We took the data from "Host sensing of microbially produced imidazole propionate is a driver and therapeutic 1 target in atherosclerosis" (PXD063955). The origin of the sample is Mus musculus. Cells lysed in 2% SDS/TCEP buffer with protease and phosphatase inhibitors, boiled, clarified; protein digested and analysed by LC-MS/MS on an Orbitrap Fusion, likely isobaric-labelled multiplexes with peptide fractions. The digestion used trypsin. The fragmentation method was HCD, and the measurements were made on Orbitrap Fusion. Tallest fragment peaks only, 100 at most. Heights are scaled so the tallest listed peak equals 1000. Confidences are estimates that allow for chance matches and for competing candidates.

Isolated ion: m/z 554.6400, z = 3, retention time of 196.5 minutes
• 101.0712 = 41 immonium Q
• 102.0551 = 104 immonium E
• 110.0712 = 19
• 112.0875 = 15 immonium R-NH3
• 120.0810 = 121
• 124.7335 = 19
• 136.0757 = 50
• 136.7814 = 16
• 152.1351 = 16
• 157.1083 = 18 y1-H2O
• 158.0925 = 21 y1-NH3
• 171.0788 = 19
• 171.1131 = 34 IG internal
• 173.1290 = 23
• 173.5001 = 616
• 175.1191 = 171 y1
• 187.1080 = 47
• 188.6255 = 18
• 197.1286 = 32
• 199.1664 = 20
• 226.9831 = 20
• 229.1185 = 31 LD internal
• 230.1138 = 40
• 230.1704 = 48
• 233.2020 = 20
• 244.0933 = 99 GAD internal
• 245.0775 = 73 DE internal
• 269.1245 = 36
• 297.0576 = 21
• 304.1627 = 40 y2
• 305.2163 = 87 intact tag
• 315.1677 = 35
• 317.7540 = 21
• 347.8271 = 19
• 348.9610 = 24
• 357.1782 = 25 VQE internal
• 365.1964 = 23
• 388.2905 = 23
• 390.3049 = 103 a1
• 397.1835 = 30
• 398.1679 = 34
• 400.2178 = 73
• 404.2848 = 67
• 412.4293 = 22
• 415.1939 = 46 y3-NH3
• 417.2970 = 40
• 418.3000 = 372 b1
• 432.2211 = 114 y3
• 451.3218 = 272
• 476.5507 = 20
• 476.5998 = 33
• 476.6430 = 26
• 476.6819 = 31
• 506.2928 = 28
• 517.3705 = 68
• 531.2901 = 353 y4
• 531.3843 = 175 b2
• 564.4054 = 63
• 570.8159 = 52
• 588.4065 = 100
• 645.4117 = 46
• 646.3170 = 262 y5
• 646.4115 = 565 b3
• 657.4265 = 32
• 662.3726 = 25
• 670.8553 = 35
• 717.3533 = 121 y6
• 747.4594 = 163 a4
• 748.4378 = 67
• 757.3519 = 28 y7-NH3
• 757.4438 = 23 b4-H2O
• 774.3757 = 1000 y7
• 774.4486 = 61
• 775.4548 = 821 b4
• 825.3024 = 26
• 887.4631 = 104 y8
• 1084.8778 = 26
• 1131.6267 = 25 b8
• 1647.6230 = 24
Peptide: [TMTpro]-ILDEIGADVQER
Certainty: very strong
Molecular formula: C65[13C]7H121N17[15N]2O25
Theoretical neutral mass: 1660.8957 Da
Error: +1.5 ppm
Share of listed intensity explained: 66%
Bond coverage: 11 of 11
From protein: Pyrroline-5-carboxylate reductase 2 (Pycr2, Q922Q4)
Protein positions: 78-89
Precursor neutral mass: 1660.898 Da
Residues the ladder does not order: none